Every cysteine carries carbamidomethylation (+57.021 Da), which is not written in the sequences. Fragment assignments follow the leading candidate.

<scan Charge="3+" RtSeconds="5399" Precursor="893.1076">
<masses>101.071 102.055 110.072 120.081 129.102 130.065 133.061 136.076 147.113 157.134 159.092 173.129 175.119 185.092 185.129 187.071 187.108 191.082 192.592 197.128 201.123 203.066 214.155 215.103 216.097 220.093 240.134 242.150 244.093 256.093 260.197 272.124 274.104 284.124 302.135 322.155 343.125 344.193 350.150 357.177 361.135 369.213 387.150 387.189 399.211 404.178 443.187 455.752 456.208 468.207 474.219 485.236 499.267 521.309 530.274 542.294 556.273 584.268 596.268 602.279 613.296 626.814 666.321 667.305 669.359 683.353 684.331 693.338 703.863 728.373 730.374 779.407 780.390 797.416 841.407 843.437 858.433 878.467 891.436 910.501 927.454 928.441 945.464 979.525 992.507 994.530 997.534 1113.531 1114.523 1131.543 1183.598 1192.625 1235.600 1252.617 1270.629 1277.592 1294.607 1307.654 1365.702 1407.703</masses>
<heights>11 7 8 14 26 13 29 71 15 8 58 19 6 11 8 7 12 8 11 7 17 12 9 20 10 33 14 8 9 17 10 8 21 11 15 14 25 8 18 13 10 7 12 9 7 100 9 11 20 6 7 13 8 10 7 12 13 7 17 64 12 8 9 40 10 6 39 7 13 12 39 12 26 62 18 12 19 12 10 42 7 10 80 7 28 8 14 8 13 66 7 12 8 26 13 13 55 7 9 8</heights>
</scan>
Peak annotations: {"y1": 133.061, "y2": 220.093, "y4": 404.178, "y6": 602.279, "y7": 730.374, "y8": 858.433, "y9": 945.464, "y10": 1131.543, "y11": 1294.607, "y12": 1407.703, "b2": 242.150, "b3": 357.177, "b4": 485.236, "b5": 613.296, "b6": 684.331, "b7": 797.416, "b8": 910.501, "b9": 997.534, "b11": 1183.598, "b12": 1270.629, "y2-NH3": 203.066, "y4-NH3": 387.150, "y6-H2O": 584.268, "y8-NH3": 841.407, "y9-H2O": 927.454, "y9-NH3": 928.441, "y10-H2O": 1113.531, "y10-NH3": 1114.523, "y11-NH3": 1277.592, "b4-NH3": 468.207, "b5-NH3": 596.268, "b6-H2O": 666.321, "b6-NH3": 667.305, "b7-H2O": 779.407, "b7-NH3": 780.390, "b9-H2O": 979.525, "b12-H2O": 1252.617, "b13-H2O": 1365.702, "a1": 101.071, "a2": 214.155, "int AI-CO": 157.134, "int IS-CO": 173.129, "int PS": 185.092, "int AI": 185.129, "int GE": 187.071, "int IS": 201.123, "int SQ": 216.097, "int DQ": 244.093, "int SGE-H2O": 256.093, "int PSS": 272.124, "int SGE": 274.104, "int YW-CO": 322.155, "int SQK": 344.193, "int YW": 350.150, "int SGES": 361.135, "int ISGE": 387.189, "int DQQA": 443.187, "int WSQK": 530.274, "immonium E": 102.055, "immonium Y": 136.076, "immonium W": 159.092}
Potential peptides:
  QLDQQAIISGESIYWSQKPTPSSN (0.99)
Modifications: none | Matched intensity: 74% | Cleavages seen: 19 of 23 | Protein match: Alpha-2-macroglobulin-like protein 1 (A2ML1, A8K2U0) | Stretches of unproven order: Q1-L2, G10-E11, P19-T20, P21-S22

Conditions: The origin of the sample is Homo sapiens. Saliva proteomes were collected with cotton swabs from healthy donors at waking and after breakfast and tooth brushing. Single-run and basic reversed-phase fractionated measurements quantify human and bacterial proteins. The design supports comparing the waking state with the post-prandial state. Experimental condition: material: saliva; clinical group: healthy; fraction: 7. MS2 fragmentation method: HCD.